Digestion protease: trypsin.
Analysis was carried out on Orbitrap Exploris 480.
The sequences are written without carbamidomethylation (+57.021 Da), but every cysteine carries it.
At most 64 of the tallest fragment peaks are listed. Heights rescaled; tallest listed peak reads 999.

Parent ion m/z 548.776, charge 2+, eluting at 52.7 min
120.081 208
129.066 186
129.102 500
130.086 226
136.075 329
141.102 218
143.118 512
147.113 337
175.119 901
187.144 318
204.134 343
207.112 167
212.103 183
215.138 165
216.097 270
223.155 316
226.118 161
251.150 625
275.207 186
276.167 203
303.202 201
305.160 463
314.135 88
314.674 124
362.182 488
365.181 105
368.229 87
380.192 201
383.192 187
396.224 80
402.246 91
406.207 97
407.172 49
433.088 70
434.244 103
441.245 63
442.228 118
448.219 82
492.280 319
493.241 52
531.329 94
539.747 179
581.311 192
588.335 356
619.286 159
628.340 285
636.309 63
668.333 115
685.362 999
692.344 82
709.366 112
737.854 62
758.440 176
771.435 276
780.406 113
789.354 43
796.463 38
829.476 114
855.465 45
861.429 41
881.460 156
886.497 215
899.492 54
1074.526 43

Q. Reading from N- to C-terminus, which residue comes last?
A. It is lysine (K).

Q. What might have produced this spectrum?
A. TNTAQFMVGK
Reliability: almost certain, 99%

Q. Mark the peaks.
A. 120.081 (imm. F) | 129.102 (y1-H2O) | 130.086 (y1-NH3) | 147.113 (y1) | 204.134 (y2) | 216.097 (b2) | 303.202 (y3) | 434.244 (y4) | 581.311 (y5) | 692.344 (y6-NH3) | 709.366 (y6) | 780.406 (y7) | 881.460 (y8)

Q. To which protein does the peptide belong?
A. Polyphosphoinositide phosphatase (FIG4, Q92562, Homo sapiens), residues 493 to 502 (shared; other genes: 1).

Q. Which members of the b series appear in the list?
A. b2.

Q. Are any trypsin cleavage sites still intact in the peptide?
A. No site was missed.

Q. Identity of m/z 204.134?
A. m/z: 204.134 | Ion: y2 | Description: the last 2 residues (GK), charge 1+